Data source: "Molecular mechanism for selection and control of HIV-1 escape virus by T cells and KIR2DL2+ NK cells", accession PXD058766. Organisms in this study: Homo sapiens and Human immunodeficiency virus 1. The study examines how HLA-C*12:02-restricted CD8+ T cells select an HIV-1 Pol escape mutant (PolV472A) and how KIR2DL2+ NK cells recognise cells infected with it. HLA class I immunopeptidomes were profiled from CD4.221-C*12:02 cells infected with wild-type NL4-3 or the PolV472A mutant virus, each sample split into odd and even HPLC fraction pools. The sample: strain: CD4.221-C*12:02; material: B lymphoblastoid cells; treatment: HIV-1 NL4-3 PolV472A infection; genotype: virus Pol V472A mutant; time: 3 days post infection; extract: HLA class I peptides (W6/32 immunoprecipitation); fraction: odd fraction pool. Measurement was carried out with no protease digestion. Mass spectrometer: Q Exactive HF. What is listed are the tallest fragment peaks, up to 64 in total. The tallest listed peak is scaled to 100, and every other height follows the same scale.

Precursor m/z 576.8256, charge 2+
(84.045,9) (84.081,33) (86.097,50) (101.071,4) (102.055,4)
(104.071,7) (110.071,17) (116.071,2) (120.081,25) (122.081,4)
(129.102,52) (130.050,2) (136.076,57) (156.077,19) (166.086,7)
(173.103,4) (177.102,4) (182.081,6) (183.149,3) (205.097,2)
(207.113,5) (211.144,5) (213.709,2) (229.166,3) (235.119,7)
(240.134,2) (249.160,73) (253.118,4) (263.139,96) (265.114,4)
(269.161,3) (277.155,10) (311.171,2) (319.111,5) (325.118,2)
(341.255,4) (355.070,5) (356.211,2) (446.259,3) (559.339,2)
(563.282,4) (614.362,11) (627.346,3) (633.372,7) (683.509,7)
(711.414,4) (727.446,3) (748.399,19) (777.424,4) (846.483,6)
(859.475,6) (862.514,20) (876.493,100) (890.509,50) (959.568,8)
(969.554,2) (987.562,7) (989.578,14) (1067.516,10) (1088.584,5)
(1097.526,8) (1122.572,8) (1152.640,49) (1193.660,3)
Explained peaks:
immonium K-NH3 84.08
immonium L/I 86.10
immonium F 120.08
immonium Y 136.08
y1 166.09
LP-CO internal 183.15
LP internal 211.14
a2 249.16
y2 263.14
b2 277.16
y5 633.37
y6 748.40
b6 777.42
y7-NH3 859.48
a7 862.51
y7 876.49
b7 890.51
a8 959.57
b8-H2O 969.55
b8 987.56
y8 989.58
p 1152.64
Candidate: YIKDRTLPF
Confidence in the match: 0.99
Runners-up: none in contention
Theoretical neutral mass: 1151.6339 Da
Mass error: +2.4 ppm
Intensity explained: 71%
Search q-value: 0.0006
Protein: Disintegrin and metalloproteinase domain-containing protein 10 (ADAM10, O14672)
Position in protein: 143-151